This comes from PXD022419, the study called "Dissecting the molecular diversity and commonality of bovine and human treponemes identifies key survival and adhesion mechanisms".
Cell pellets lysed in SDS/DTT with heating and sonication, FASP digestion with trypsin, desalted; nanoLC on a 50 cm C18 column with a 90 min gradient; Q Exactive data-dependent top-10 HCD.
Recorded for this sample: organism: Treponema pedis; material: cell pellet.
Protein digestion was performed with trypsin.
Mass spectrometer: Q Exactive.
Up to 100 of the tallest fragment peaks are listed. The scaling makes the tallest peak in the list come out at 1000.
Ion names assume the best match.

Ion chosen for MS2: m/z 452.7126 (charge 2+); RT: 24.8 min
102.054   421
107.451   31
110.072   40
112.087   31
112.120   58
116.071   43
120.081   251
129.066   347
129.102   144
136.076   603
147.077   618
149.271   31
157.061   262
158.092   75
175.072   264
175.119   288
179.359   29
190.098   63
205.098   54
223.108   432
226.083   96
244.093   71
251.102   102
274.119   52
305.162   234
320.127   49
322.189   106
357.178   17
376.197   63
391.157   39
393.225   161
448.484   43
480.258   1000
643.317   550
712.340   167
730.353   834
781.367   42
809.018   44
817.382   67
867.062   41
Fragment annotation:
imm(R-17)	112.087
imm(F)	120.081
imm(Y)	136.076
a2	147.077
b2-18	157.061
y1-17	158.092
b2	175.072
y1	175.119
int SY-28	223.108
b3-18	244.093
int SY	251.102
y2-17	305.162
y2	322.189
y3-17	376.197
y3	393.225
y4	480.258
y5	643.317
y6-18	712.340
y6	730.353
y7	817.382
First choice: SSSYSAFR (0.99)
Chemical formula: C39H57N11O14
Monoisotopic mass: 903.4086 Da
Bonds covered: 7 of 7
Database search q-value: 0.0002
Source protein: TPR protein (TPE_1922, S6A4F4)
Position in protein: 118-125
Observed mass: 903.411 Da